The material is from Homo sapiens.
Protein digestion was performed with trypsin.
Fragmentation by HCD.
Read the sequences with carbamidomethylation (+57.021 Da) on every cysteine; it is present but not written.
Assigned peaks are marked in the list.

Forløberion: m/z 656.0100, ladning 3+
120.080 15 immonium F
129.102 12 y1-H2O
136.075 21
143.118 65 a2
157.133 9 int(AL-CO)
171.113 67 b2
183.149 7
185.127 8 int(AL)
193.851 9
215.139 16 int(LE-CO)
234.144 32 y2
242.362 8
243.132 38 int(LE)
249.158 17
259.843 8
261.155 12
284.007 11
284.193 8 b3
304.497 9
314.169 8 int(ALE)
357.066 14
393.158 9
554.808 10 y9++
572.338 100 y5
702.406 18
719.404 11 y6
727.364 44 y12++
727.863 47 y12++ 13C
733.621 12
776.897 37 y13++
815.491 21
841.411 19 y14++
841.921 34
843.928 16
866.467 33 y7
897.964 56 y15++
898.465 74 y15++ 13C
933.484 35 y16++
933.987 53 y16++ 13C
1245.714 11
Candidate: VALEVTEDNKFFPIQSK selected as M+1 [moderate, 80%] or VALEVTEDN[+0.9840]KFFPIQSK [very low, 10%]
A deamidated peptide is hard to tell from a heavier isotope of the unmodified one.
Neutral mass: 1965.008 Da (M+1 peak)